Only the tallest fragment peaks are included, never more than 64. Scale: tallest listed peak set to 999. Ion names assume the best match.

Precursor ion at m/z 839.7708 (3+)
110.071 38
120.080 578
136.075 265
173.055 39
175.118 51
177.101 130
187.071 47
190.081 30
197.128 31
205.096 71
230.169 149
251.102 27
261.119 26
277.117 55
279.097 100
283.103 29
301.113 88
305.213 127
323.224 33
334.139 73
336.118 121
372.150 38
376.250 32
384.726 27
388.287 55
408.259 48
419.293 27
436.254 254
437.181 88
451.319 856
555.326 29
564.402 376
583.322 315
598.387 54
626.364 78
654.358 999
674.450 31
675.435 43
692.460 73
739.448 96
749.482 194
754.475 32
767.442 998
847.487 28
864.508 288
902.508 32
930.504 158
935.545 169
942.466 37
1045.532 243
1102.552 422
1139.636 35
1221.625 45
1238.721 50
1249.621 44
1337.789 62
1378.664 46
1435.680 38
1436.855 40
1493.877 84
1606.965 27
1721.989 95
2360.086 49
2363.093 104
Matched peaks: 120.080 = imm. F, 136.075 = imm. Y, 173.055 = internal-DG, 177.101 = internal-GF-28, 187.071 = internal-EG, 205.096 = internal-GF, 251.102 = internal-YD-28, 277.117 = internal-FE, 279.097 = internal-YD, 301.113 = internal-N[Deamidated]GQ, 305.213 = tag ion, 334.139 = internal-GFE, 336.118 = internal-YDG, 372.150 = internal-AN[Deamidated]GQ, 408.259 = a1, 436.254 = b1, 451.319 = y1, 555.326 = a2, 564.402 = y2, 583.322 = b2, 626.364 = a3, 654.358 = b3, 674.450 = y3-18, 675.435 = y3-17, 692.460 = y3, 739.448 = a4, 749.482 = y4, 767.442 = b4, 847.487 = y5-17, 864.508 = y5, 902.508 = a5, 930.504 = b5, 935.545 = y6, 1045.532 = b6, 1102.552 = b7, 1139.636 = y8, 1221.625 = a8, 1249.621 = b8, 1378.664 = b9, 1435.680 = b10
Best match: [TMTpro]-MFAIYDGFEGFAN[Deamidated]GQIK[TMTpro] [firm]
Chemical formula: C105[13C]14H175N21[15N]4O32S
Calculated mass: 2516.2907 Da
Mass error: -0.0 ppm
Explained intensity: 86%
Backbone bonds with an ion: 16 of 16
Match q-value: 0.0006
Protein: ATP-dependent 6-phosphofructokinase, platelet type (Pfkp, Q9WUA3)
Location: 442-458
Measured neutral mass: 2516.291 Da

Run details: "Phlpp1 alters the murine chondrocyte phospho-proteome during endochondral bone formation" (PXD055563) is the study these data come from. Taxonomy: Mus musculus. Sample details: material: chondrocytes; extract: total protein (unenriched); fraction: 11. The digest was prepared with trypsin. MS/MS acquired on Orbitrap Fusion Lumos.